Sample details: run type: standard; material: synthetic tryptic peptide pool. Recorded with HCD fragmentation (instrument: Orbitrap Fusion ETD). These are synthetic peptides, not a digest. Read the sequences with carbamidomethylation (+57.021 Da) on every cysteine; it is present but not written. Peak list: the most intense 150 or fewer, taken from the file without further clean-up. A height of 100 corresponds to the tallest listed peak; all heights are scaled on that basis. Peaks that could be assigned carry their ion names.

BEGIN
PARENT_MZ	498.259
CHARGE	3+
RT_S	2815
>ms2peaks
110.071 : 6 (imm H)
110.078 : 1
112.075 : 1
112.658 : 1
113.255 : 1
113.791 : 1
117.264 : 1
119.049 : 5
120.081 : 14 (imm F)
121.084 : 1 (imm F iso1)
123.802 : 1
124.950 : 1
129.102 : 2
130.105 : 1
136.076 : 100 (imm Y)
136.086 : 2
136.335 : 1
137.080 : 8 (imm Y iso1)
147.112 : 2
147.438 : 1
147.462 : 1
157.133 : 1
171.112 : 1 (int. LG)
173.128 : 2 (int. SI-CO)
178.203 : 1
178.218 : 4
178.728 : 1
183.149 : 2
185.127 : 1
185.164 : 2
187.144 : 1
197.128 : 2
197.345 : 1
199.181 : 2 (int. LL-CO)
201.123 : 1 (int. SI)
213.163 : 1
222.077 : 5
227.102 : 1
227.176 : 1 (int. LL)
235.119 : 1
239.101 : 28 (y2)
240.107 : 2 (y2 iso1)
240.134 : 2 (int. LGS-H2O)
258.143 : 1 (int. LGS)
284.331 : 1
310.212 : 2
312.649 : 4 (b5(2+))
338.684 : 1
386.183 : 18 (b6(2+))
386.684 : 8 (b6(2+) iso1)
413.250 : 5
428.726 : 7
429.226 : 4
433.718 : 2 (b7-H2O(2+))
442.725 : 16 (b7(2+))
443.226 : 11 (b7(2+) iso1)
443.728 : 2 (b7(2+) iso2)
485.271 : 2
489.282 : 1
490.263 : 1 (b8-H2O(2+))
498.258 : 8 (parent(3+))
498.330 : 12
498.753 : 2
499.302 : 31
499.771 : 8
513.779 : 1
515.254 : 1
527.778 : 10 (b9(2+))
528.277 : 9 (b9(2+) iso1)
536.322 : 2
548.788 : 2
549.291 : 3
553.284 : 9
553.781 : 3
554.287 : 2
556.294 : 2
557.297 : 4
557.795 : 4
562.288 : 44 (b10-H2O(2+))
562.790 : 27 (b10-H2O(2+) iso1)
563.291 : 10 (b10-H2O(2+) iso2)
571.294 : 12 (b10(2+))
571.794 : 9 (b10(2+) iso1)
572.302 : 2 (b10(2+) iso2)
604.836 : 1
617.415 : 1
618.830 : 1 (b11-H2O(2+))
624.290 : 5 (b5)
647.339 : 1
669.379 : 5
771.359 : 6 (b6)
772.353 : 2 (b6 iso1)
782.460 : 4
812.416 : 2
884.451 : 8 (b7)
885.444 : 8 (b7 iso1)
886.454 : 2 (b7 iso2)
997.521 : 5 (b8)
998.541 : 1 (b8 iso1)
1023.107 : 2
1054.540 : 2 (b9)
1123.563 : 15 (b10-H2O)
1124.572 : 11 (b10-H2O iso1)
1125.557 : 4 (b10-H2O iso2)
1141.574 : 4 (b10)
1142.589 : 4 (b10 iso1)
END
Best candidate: THTFHFLLGSIYG (99%)
PTMs: none; Molecular formula: C72H101N17O18; Backbone bonds with an ion: 7 of 12; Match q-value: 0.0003; Specificity: one end was not made by the enzyme